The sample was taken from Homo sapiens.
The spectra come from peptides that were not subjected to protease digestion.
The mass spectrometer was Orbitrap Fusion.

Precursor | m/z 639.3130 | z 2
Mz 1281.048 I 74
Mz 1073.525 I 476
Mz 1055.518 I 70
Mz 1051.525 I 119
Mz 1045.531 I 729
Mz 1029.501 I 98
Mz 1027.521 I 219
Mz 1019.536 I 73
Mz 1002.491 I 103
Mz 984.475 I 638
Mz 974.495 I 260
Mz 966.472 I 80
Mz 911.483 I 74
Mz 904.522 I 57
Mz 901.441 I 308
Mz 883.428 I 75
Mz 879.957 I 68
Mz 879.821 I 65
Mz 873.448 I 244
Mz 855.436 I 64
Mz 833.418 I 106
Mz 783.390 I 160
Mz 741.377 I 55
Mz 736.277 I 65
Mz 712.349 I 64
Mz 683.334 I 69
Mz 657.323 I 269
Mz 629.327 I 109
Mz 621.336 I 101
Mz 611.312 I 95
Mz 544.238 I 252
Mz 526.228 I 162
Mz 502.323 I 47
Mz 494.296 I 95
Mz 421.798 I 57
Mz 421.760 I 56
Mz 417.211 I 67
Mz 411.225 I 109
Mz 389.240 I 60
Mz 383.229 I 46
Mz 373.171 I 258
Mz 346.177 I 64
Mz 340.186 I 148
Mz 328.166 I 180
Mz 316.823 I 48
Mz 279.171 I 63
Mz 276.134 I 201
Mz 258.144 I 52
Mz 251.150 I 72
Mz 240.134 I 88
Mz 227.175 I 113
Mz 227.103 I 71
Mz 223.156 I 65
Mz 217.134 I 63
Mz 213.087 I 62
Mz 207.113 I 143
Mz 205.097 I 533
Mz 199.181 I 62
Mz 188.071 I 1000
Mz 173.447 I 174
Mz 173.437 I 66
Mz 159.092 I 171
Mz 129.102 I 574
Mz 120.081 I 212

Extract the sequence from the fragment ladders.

The precursor sits at m/z 639.3130 with charge 2+, so the neutral mass is 1276.611 Da.

y ladder from the C-terminus, baseline water + proton = 19.018:
y1 205.097: +186.079 = W
y2 276.134: +71.037 = A
y ion 1019.536: +743.402 = unidentified residues
MH+ exceeds the last y ion by 258.08, corresponding to perhaps E + E

For the b series, read from the N-terminus and start from a proton (1.007):
b ion 544.238: +543.231 = unidentified residues
b ion 657.323: +113.085 = L/I
b ion 901.441: +244.118 = a gap that could be F + P, or L/I + M
b ion 1002.491: +101.050 = T
b ion 1073.525: +71.034 = A
How far from the last b ion to MH+ minus water? 186.08 = W

Given the precursor mass, the b ion at 544.238 and the y ion at 1019.536 break bonds that are 285.15 apart: a gap that could be E + R, or V + W

So far the sequence reads (258.08 Da)(285.15 Da)L(244.118 Da)TAW, with masses in place of the unread parts. I and L are not distinguished.

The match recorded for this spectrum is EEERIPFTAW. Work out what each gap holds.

- EE: calculated 258.085, observed 258.08
- ER: calculated 285.144, observed 285.15
- PF: calculated 244.121, observed 244.118
The whole peptide comes to 1276.609 Da, against 1276.611 measured.

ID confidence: secure
Marked peaks: {"Imm-F": 120.081, "Imm-W": 159.092, "y1": 205.097, "y2": 276.134, "PFT-H2O internal": 328.166, "PFT internal": 346.177, "PFTA internal": 417.211, "b4-H2O": 526.228, "b4": 544.238, "a5": 629.327, "b5": 657.323, "a7": 873.448, "b7-H2O": 883.428, "b7": 901.441, "a8": 974.495, "b8-H2O": 984.475, "b8": 1002.491, "y8": 1019.536, "a9": 1045.531, "b9-H2O": 1055.518, "b9": 1073.525}
Another precursor seems to contribute: KEDPELAKSFI (2+, m/z 638.84): b2 258.144, y2 279.171, b3 373.171, y4 494.296, b6 712.349, b7 783.390, b8 911.483